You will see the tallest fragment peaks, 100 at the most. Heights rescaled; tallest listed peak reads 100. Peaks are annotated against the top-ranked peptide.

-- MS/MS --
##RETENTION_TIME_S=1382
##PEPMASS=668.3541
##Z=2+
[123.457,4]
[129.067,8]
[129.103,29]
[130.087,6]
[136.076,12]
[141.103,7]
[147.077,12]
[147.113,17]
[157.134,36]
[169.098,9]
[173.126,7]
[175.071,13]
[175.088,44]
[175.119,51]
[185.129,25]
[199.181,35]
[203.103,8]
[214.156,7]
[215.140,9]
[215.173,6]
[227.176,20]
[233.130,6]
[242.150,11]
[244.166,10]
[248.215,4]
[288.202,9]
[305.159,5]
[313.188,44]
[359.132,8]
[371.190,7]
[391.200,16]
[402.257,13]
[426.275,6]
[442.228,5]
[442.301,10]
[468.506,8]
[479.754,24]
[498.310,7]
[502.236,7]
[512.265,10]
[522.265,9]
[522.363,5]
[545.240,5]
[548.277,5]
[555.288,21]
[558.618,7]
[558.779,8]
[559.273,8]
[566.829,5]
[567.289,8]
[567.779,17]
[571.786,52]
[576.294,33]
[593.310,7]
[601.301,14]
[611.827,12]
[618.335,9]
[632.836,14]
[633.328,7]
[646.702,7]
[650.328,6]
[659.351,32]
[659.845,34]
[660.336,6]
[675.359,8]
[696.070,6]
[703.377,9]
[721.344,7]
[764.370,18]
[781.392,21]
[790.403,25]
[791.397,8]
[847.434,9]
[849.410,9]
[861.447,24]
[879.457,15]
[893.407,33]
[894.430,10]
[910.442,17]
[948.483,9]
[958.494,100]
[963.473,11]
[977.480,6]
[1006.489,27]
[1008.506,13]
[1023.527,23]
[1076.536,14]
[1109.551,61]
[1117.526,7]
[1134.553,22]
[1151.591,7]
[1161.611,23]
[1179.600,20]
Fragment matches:
y1	175.119
b3	313.188
a2	157.134
p-NH3++	659.845
y9++	576.294
y7-NH3	893.407
p-H2O++	659.351
y8-NH3	1006.489
b2	185.129
y8	1023.527
b10	1161.611
y9-NH3	1134.553
y6	781.392
y6-NH3	764.370
y9-NH3++	567.779
y7	910.442
y6++	391.200
y10++	632.836
y5-NH3	601.301
y3	402.257
immonium Y	136.076
y8++	512.265
y5	618.335
y9-H2O++	567.289
int. QLE	371.190
y9	1151.591
b4	426.275
Possible identities: {"AIQLEYSEARR": "very strong"}
Mods: none
Molecular formula: C57H94N18O19
Theoretical neutral mass: 1334.6943 Da
Share of listed intensity explained: 39%
Bond coverage: 8 of 10
Taxon: Homo sapiens
Precursor neutral mass: 1334.694 Da

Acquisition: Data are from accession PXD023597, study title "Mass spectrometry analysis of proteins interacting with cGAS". The biological material was derived from Homo sapiens. The sample: strain: HEK293A; material: cell lysate immunoprecipitate; extract: S-protein agarose pull-down, SDS-PAGE gel slices, trypsin digest. Protein digestion was performed with trypsin. The fragmentation method was HCD, and the measurements were made on LTQ Orbitrap Elite.